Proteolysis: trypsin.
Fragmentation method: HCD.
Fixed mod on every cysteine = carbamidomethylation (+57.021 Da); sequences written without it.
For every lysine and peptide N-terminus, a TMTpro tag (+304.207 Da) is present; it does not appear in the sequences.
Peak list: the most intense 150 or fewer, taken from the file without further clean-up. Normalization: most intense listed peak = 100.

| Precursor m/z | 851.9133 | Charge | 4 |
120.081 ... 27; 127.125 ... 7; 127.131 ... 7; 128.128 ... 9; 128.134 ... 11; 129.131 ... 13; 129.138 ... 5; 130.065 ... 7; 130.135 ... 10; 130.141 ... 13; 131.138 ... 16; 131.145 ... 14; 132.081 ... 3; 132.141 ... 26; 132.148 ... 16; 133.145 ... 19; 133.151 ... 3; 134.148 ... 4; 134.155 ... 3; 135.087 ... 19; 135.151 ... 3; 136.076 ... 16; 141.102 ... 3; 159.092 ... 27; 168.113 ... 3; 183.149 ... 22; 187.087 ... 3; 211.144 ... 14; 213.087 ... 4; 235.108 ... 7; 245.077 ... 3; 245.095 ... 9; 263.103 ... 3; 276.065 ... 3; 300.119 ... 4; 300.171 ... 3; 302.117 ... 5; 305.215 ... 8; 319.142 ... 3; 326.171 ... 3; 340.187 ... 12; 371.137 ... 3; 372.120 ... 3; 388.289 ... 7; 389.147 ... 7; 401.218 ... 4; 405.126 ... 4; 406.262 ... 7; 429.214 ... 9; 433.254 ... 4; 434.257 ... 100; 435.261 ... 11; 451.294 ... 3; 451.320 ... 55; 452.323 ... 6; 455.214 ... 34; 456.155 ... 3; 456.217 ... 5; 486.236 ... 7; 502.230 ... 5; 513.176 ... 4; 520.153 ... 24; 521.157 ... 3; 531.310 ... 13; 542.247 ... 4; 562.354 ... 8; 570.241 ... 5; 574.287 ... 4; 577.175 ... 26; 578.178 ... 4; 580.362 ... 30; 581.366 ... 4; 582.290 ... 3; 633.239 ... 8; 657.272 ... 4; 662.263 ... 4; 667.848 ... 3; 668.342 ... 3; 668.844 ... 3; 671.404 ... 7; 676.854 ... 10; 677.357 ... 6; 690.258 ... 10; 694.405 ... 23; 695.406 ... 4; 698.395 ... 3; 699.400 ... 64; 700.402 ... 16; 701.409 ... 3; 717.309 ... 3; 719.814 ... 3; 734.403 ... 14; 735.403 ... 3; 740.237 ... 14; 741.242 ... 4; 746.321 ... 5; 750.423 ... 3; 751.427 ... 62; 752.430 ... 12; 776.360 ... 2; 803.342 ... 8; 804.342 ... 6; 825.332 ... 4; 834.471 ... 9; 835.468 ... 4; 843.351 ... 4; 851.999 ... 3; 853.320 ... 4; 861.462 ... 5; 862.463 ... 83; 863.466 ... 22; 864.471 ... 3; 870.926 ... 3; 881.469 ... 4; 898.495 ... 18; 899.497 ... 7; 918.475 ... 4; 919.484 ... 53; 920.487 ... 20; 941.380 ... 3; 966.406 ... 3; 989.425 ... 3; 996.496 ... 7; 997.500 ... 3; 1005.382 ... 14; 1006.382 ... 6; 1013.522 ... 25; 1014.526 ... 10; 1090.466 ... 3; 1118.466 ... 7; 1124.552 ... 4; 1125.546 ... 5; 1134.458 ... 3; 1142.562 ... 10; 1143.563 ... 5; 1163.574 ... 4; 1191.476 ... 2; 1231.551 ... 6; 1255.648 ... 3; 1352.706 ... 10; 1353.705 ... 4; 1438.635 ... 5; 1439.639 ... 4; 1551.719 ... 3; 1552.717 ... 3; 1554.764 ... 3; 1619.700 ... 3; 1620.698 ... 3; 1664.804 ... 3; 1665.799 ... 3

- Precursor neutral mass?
  (m/z − 1.00728) × 4 = 3403.624 Da.

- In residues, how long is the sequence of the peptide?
  Residues: 24.

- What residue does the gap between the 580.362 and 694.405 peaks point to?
  The step is 114.043; asparagine (N) has residue mass 114.043 and matches it.

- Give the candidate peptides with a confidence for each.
  EPPAYGPM[+15.9949]CDILWSDPLEDFGNEK
Confidence: very high

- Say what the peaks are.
  120.081 is imm(F) | 127.125 is reporter ion | 127.131 is reporter ion | 128.128 is reporter ion | 128.134 is reporter ion | 129.131 is reporter ion | 129.138 is reporter ion | 130.135 is reporter ion | 130.141 is reporter ion | 131.138 is reporter ion | 131.145 is reporter ion | 132.141 is reporter ion | 132.148 is reporter ion | 133.145 is reporter ion | 133.151 is reporter ion | 134.148 is reporter ion | 134.155 is reporter ion | 135.151 is reporter ion | 136.076 is imm(Y) | 159.092 is imm(W) | 183.149 is internal PL-CO | 211.144 is internal PL | 213.087 is internal DP | 235.108 is internal AY | 245.077 is internal ED | 245.095 is internal PM[+15.9949] | 263.103 is internal DF | 276.065 is internal CD | 300.119 is internal SDP | 300.171 is internal LW | 302.117 is internal GPM[+15.9949] | 305.215 is cleaved tag | 319.142 is internal FGN | 326.171 is internal DPL | 340.187 is internal PLE | 389.147 is internal CDI | 405.126 is internal PM[+15.9949]C | 406.262 is a1 | 429.214 is internal PPAY | 434.257 is b1 | 435.261 is b1 M+1 | 451.320 is y1 | 452.323 is y1 M+1 | 455.214 is internal DPLE | 456.217 is internal DPLE M+1 | 486.236 is internal PPAYG | 502.230 is internal CDIL | 520.153 is internal PM[+15.9949]CD | 521.157 is internal PM[+15.9949]CD M+1 | 531.310 is b2 | 562.354 is y2-H2O | 580.362 is y2 | 581.366 is y2 M+1 | 633.239 is internal PM[+15.9949]CDI | 667.848 is y9-H2O^2 | 668.342 is y9-NH3^2 | 668.844 is y9-NH3^2 M+1 | 671.404 is a4 | 676.854 is y9^2 | 677.357 is y9^2 M+1 | 694.405 is y3 | 695.406 is y3 M+1 | 699.400 is b4 | 700.402 is b4 M+1 | 701.409 is b4 M+2 | 734.403 is y4-NH3 | 735.403 is y4-NH3 M+1 | 746.321 is internal PM[+15.9949]CDIL | 751.427 is y4 | 752.430 is y4 M+1 | 834.471 is a5 | 835.468 is a5 M+1 | 862.463 is b5 | 863.466 is b5 M+1 | 864.471 is b5 M+2 | 870.926 is y12^2 | 881.469 is y5-NH3 | 898.495 is y5 | 899.497 is y5 M+1 | 919.484 is b6 | 920.487 is b6 M+1 | 996.496 is y6-NH3 | 997.500 is y6-NH3 M+1 | 1013.522 is y6 | 1014.526 is y6 M+1 | 1124.552 is y7-H2O | 1125.546 is y7-NH3 | 1142.562 is y7 | 1143.563 is y7 M+1 | 1163.574 is b8 | 1255.648 is y8 | 1352.706 is y9 | 1353.705 is y9 M+1 | 1438.635 is b10 | 1439.639 is b10 M+1 | 1551.719 is b11 | 1552.717 is b11 M+1 | 1554.764 is y11 | 1664.804 is b12 | 1665.799 is b12 M+1

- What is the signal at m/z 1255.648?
  The peak at m/z 1255.648 is assigned to y8, which represents the last 8 residues (LEDFGNEK), charge 1+.